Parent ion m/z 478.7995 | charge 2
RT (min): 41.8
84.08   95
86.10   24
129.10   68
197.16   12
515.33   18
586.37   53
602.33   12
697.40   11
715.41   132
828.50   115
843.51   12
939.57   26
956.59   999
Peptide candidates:
- KLEAGIRGI: good
- KLEAALGRV: speculative
Another sequence also explains some of the peaks.
Chemical formula: C42H77N13O12
Mass error: +3.1 ppm
Share of listed intensity explained: 92%
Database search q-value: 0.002
Protein match: ATP-dependent RNA helicase A (DHX9, Q08211)
Position in protein: 497-505
Precursor neutral mass: 955.584 Da
Order not fixed by the main ion series: G5-I9
Ions assigned (best match):
956.59: parent
715.41: y7
828.50: y8
84.08: K-NH3 immonium
586.37: y6
86.10: L/I immonium
515.33: y5
697.40: y7-H2O

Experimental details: The sample comes from Homo sapiens. Experimental condition: run type: fraction series; strain: SK-N-MC expressing HLA-A*02:01; material: cells; health: Ewing sarcoma; treatment: untreated; extract: HLA class I peptides (bb7.2 immunoprecipitation); fraction: 8. The peptides were not produced by a protease digestion step. The instrument used was Orbitrap Fusion.